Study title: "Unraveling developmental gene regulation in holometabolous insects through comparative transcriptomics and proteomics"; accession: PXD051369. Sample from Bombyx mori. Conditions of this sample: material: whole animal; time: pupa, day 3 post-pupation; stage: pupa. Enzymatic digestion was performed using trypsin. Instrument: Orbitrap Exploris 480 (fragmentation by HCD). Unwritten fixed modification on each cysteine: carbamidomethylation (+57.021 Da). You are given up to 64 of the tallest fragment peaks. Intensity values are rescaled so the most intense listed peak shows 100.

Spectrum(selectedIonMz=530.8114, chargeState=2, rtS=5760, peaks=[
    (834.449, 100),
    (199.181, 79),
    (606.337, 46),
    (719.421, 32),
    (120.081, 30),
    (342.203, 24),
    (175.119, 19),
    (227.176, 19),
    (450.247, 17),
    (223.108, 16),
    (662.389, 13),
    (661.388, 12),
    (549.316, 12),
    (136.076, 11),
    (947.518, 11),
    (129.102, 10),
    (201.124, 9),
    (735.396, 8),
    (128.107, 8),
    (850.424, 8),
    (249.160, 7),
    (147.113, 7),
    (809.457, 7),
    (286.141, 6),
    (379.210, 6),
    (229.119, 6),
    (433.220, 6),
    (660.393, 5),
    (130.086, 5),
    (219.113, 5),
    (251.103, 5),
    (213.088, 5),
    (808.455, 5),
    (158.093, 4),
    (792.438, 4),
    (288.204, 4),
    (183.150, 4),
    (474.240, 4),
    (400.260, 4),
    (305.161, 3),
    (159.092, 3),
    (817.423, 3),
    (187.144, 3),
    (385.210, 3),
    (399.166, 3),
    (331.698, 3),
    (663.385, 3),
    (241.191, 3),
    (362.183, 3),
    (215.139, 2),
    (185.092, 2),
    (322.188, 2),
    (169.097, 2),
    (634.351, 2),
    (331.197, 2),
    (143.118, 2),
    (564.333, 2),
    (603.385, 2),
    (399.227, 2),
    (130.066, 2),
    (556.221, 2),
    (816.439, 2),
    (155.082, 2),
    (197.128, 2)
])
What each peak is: 175.12 y_1, 322.19 y_2, 379.21 y_3, 450.25 y_4, 549.32 y_5, 606.34 y_6, 719.42 y_7, 834.45 y_8, 227.18 b_2, 342.20 b_3, 158.09 y_1-17, 305.16 y_2-17, 362.18 y_3-17, 433.22 y_4-17, 816.44 y_8-18, 817.42 y_8-17, 199.18 a_2, 201.12 internal ID-28, 229.12 internal ID, 286.14 internal DLG, 385.21 internal DLGV, 399.23 internal IDLG, 120.08 immonium F
Suggested sequence: LIDLGVAGFR
Certainty: 0.99
Other contenders: none found
Formula: C49H81N13O13
Mass error: +0.5 ppm
Cleavages seen: 8 of 9
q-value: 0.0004
Protein match: Alpha-amylase (A0A8R2DPY8)
Observed mass: 1059.608 Da
Residues the ladder does not order: none